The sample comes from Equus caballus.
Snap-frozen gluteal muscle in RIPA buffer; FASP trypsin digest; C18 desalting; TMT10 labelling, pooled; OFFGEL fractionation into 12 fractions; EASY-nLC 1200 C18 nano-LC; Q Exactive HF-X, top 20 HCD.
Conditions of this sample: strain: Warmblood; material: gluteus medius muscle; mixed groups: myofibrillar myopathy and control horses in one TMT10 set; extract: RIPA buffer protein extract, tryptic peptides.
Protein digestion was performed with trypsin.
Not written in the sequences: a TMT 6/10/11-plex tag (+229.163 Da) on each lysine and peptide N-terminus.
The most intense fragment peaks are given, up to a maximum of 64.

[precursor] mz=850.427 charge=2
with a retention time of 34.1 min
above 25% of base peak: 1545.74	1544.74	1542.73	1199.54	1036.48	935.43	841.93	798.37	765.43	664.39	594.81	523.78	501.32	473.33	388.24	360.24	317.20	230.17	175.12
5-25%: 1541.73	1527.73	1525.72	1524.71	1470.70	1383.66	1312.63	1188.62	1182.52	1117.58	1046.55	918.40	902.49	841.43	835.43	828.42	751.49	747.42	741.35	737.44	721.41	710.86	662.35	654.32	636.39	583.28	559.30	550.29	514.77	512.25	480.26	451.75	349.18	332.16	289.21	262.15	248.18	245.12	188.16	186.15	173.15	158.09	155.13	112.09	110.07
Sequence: SAIYTHGSAAYSSR 0.99
Chemical formula: C71[13C]4H115N20[15N]O24; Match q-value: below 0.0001; Protein: Myomesin-1 (MYOM1, A0A9L0SLX0); Protein positions: 36-49; Species: Equus caballus; Precursor neutral mass: 1698.839 Da; Order not shown by the fragments: none
Peak annotations:
m/z 388.24: b2+
m/z 501.32: b3+
m/z 230.17: cleaved tag
m/z 1199.54: y11+
m/z 317.20: b1+
m/z 664.39: b4+
m/z 798.37: y8+
m/z 1036.48: y10+
m/z 935.43: y9+
m/z 765.43: b5+
m/z 175.12: y1+
m/z 360.24: a2+
m/z 473.33: a3+
m/z 523.78: b8++
m/z 594.81: b10++
m/z 841.93: parent-NH3++
m/z 559.30: b9++
m/z 110.07: immonium H
m/z 1312.63: y12+
m/z 841.43: parent-H2O++
m/z 550.29: b9-H2O++
m/z 289.21: a1+
m/z 480.26: b7++
m/z 1383.66: y13+
m/z 636.39: a4+
m/z 514.77: b8-H2O++
m/z 741.35: y7+
m/z 747.42: b5-H2O+
m/z 349.18: y3+
m/z 902.49: b6+
m/z 512.25: y4+
m/z 262.15: y2+
m/z 583.28: y5+
m/z 158.09: y1-NH3+
m/z 112.09: immonium R-NH3
m/z 332.16: y3-NH3+
m/z 918.40: y9-NH3+
m/z 654.32: y6+
m/z 245.12: y2-NH3+
m/z 1117.58: b9+
m/z 737.44: a5+
m/z 1188.62: b10+
m/z 1182.52: y11-NH3+
m/z 1046.55: b8+
m/z 710.86: b12-H2O++